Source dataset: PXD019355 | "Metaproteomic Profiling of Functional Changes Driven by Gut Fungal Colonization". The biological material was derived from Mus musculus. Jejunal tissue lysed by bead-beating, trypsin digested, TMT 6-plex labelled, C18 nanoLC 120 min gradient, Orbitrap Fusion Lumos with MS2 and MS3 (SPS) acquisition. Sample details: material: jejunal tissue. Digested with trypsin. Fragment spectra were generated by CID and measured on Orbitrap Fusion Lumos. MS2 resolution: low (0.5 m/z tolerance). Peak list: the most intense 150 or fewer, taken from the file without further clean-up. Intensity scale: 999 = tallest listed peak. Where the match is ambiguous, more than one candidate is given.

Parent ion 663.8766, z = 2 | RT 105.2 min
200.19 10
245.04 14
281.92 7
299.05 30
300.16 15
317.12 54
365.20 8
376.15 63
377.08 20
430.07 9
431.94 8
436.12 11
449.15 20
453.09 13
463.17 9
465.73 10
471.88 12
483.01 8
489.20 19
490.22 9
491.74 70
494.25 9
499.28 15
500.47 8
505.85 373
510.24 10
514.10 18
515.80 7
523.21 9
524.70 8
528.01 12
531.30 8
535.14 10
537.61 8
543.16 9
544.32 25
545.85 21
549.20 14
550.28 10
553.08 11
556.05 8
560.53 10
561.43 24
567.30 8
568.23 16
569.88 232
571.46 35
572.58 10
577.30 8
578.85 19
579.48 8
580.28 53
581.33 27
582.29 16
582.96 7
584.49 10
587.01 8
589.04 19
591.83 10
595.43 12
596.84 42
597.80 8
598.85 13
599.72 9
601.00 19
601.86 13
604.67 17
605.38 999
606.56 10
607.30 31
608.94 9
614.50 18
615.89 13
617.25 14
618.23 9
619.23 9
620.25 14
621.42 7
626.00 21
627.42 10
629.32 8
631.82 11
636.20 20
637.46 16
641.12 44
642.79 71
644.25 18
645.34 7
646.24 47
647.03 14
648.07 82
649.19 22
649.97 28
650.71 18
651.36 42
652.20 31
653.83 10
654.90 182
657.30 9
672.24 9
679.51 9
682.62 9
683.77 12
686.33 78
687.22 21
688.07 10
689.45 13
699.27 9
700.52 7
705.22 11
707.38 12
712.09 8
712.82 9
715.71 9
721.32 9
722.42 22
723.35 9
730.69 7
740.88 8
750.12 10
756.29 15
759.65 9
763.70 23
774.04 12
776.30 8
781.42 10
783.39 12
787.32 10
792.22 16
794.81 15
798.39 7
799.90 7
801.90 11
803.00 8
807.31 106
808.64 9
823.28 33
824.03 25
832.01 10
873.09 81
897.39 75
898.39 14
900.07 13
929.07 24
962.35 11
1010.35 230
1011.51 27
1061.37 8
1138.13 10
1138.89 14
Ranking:
- (+229.16)-LEVDPNIQAV	probable
Modifications: a TMT 6/10/11-plex tag on the N-terminus; Calculated monoisotopic mass: 1325.7394 Da; Precursor mass error: -0.5 ppm; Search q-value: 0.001; From protein: Keratin, type II cytoskeletal 8 (Krt8, P11679); Residues: 84-93; Organism: Mus musculus; Cleavage: one end was not made by the enzyme
What each peak is: b7 1010.35; precursor-18^2+ 654.90; b4 686.33; b6 897.39; y3 317.12; b3 571.46; y3-18 299.05; b7 isotope 1011.51; y5 544.32; b4 isotope 687.22; b6 isotope 898.39; b3 isotope 572.58